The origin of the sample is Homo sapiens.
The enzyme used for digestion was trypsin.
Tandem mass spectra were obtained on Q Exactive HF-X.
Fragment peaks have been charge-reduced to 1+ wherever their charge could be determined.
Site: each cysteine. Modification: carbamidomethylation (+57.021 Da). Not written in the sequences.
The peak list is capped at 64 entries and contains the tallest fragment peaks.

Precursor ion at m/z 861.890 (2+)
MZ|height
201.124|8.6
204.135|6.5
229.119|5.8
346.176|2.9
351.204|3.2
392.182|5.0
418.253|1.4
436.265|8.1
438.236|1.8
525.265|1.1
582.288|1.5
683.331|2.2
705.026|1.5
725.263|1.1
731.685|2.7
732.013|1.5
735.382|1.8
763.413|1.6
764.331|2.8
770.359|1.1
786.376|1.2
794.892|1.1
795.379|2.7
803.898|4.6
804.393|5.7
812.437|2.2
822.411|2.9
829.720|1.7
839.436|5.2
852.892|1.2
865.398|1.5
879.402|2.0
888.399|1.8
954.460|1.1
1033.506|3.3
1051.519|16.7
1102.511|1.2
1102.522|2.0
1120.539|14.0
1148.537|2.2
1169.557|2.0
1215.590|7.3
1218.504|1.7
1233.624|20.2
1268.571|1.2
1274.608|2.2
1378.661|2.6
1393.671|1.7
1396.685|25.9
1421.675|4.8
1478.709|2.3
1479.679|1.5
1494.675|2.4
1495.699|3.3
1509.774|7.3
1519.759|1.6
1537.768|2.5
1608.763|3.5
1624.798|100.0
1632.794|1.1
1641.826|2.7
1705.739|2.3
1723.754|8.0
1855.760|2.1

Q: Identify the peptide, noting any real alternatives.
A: DIYLS[Phospho]PDRTGSSFGK
P(correct): 0.99
Other candidates: none close

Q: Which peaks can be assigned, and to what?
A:
204.135  y2 +GK
351.204  y3 +F
438.236  y4 +S
525.265  y5 +S
582.288  y6 +G
683.331  y7 +T
839.436  y8 +R
954.460  y9 +D
1051.519  y10 +P
1218.504  y11 +S[Phospho]
1494.675  y13 +YL
229.119  b2 +DI
392.182  b3 +Y
822.411  y8-NH3
1033.506  y10-H2O
1120.539  y11-H3PO4
1233.624  y12-H3PO4
1396.685  y13-H3PO4
1509.774  y14-H3PO4
795.379  y14-H2O++
786.376  b7-H3PO4
1274.608  b12-H3PO4
1421.675  b13-H3PO4
1478.709  b14-H3PO4
201.124  a2
852.892  p-H2O++

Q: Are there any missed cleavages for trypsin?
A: Number missed: 1, directly after R8.